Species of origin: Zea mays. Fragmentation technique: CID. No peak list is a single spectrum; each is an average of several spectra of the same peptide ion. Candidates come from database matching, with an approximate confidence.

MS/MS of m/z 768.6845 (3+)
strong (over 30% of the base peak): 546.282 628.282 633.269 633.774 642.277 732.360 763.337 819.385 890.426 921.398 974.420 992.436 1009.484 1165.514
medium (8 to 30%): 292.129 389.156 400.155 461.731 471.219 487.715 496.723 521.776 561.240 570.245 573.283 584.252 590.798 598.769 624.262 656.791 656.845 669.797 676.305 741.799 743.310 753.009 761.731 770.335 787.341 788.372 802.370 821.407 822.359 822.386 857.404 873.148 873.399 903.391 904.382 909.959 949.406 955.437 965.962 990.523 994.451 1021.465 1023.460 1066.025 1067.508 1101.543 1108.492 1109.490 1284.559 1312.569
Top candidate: YHFDLSGTAFGSMASWGLNDK, almost certain, 99%
Modified residues: none; Formula: C104H146N26O32S; Share of listed intensity explained: 64%; Bonds covered: 11 of 20; Residues the ladder does not order: Y1-L5, G7-T8, G17-K21
Fragment annotation: y5 = 546.282, y6 = 732.360, y7 = 819.385, y8 = 890.426, y9 = 1021.465, y10 = 1108.492, y11 = 1165.514, y12 = 1312.569, y12++ = 656.791, b5 = 676.305, b6 = 763.337, b8 = 921.398, b9 = 992.436, b9++ = 496.723, b10++ = 570.245, b11++ = 598.769, b12++ = 642.277, b14++ = 743.310, y8-NH3 = 873.399, b8-H2O = 903.391, b9-H2O = 974.420, b9-H2O++ = 487.715, b10-H2O++ = 561.240, b12-H2O++ = 633.269, int(FGS) = 292.129, int(HFD) = 400.155, b12-H2O++ iso1 = 633.774, b8-H2O iso1 = 904.382, y10 iso1 = 1109.490